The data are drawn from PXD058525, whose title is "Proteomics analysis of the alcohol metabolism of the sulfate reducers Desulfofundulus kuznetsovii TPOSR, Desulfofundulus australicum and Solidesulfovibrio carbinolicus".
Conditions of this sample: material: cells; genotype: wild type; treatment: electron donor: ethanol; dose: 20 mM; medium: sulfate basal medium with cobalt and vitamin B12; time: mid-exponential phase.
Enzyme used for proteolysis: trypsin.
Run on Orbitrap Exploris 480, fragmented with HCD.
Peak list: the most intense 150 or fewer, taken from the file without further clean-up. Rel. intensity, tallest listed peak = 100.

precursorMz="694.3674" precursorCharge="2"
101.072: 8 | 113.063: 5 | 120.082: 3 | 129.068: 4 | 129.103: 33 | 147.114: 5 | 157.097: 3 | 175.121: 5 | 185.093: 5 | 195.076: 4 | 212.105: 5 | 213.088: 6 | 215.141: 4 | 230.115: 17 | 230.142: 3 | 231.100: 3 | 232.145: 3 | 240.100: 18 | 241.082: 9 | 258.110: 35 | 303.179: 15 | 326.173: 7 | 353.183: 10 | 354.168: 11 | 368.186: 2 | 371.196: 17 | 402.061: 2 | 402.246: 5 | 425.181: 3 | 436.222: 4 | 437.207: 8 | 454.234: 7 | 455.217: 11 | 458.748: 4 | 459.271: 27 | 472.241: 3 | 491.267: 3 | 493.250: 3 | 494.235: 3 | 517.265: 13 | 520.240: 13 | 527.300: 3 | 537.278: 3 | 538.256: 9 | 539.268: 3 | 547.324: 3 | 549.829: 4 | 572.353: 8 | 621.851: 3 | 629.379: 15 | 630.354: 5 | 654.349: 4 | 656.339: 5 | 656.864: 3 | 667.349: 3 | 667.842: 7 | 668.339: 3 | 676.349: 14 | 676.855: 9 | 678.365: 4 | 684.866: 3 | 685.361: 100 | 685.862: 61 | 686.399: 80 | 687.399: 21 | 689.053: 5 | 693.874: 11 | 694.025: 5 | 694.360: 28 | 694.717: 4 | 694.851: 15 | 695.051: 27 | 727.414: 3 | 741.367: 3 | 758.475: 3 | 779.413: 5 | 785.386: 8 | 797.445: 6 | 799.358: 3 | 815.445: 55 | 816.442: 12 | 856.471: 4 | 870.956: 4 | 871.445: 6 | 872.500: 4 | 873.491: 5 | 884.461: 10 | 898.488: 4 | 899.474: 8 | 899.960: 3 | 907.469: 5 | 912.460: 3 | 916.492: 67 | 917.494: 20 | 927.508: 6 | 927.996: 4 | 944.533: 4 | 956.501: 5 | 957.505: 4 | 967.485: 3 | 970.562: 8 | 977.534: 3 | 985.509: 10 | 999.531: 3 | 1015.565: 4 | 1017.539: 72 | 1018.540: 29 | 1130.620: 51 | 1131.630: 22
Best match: QELTTEGGLGVAGR - very high, 99%
Mods: none
Elemental formula: C57H98N18O22
Calculated mass: 1386.7103 Da
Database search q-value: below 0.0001
Neutral mass: 1386.720 Da
Assignments:
a(1): 101.072
int. AG: 129.068
int. GV-CO: 129.103
int. GV: 157.097
y(1): 175.121
int. TE-H2O: 213.088
int. LT: 215.141
a(2): 230.115
int. TE: 231.100
y(2): 232.145
b(2)-H2O: 240.100
b(2)-NH3: 241.082
b(2): 258.110
y(3): 303.179
b(3)-H2O: 353.183
b(3)-NH3: 354.168
b(3): 371.196
y(4): 402.246
b(4)-H2O: 454.234
b(4)-NH3: 455.217
y(10)²⁺: 458.748
y(5): 459.271
b(4): 472.241
y(6): 572.353
y(7): 629.379
parent-H2O²⁺: 685.361
parent-H2O²⁺ M+1: 685.862
y(8): 686.399
y(8) M+1: 687.399
y(9)-H2O: 797.445
b(8)-NH3: 799.358
y(9): 815.445
y(9) M+1: 816.442
y(10)-H2O: 898.488
y(10)-NH3: 899.474
y(10): 916.492
y(10) M+1: 917.494
y(11)-H2O: 999.531
y(11): 1017.539
y(11) M+1: 1018.540
y(12): 1130.620
y(12) M+1: 1131.630
Likely also present: RLEQEEVTKGGIIIPDSAK (3+), giving y(1) 147.114, y(5) 517.265, b(4) 527.300, y(6) 630.354, b(5) 656.339, b(6) 785.386, y(10) 970.562